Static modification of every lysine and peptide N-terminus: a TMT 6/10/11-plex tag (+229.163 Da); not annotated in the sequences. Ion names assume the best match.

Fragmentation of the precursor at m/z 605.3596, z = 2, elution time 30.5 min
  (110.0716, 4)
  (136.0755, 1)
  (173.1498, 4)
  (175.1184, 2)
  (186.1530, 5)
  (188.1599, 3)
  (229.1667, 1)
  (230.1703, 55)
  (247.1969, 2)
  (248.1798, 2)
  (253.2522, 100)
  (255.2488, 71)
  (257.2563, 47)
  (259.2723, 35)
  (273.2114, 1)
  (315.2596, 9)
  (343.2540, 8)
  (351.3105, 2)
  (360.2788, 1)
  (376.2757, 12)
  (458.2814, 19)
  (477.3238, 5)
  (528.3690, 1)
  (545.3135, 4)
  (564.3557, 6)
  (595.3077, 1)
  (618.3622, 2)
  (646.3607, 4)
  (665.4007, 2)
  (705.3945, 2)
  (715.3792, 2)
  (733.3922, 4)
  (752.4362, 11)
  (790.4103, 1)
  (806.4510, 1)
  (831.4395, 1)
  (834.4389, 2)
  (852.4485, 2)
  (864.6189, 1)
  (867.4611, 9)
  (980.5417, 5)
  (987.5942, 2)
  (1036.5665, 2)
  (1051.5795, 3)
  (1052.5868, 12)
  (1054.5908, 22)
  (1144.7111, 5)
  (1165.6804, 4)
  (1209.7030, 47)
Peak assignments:
- 376.2757: y1
- 477.3238: y2
- 564.3557: y3
- 665.4007: y4
- 752.4362: y5
- 867.4611: y6
- 343.2540: b1
- 458.2814: b2
- 545.3135: b3
- 646.3607: b4
- 733.3922: b5
- 834.4389: b6
- 715.3792: b5-18
- 315.2596: a1
- 618.3622: a4
- 705.3945: a5
- 806.4510: a6
- 1209.7030: p
- 230.1703: cleaved tag
Putative IDs:
  IN(+0.98)STSTK [99%]
Chemical formula: C46[13C]8H94N10[15N]2O18
Bonds covered: 6 of 6
Order not shown by the fragments: none

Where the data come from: The sample is from Lathyrus oleraceus subsp. oleraceus. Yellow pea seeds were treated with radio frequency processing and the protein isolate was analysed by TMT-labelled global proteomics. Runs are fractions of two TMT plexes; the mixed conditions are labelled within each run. Experimental condition: material: seed protein isolate. The peptides come from proteins digested with trypsin. The mass spectrometer was Q Exactive.